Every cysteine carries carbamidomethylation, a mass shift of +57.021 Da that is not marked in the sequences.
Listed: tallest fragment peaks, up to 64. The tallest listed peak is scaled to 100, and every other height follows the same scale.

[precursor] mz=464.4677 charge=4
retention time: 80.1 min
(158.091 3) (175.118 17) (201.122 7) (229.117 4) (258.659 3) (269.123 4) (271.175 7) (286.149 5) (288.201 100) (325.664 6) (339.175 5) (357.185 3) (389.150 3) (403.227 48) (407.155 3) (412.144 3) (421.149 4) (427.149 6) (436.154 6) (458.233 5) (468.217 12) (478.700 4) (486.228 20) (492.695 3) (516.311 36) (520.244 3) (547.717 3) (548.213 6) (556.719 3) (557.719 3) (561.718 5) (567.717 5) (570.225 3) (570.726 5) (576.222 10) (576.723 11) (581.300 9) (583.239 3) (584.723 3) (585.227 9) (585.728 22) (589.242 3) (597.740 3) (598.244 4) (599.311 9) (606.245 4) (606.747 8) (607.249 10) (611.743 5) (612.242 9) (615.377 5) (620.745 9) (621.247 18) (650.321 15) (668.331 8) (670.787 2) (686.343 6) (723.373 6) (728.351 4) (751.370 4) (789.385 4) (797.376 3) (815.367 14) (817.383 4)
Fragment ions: 158.09 (y1-17); 175.12 (y1); 201.12 (internal IS); 229.12 (internal LD); 258.66 (y4^2+); 269.12 (b2-17); 271.18 (y2-17); 286.15 (b2); 288.20 (y2); 339.18 (b3-18); 357.19 (b3); 403.23 (y3); 458.23 (a4); 468.22 (b4-18); 486.23 (b4); 516.31 (y4); 576.22 (b10-18^2+); 576.72 (b10-18^2+ isotope); 581.30 (b5-18); 585.23 (b10^2+); 599.31 (b5); 615.38 (y5); 620.75 (b11^2+); 668.33 (b6-18); 686.34 (b6); 789.39 (a7); 817.38 (b7)
Potential peptides: {"ERAEISMLEGAVLDIR with an iron(III) ion in place of three protons (+52.911 Da); the site is not settled": "highly likely"}
From protein: Glutathione S-transferase class-mu 26 kDa isozyme (P08515)
Protein positions: 88-103

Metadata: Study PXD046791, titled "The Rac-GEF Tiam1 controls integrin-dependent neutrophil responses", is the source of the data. The analysed material came from Mus musculus. Cleavage enzyme: trypsin. Fragment spectra were generated by HCD and measured on Orbitrap Fusion Lumos.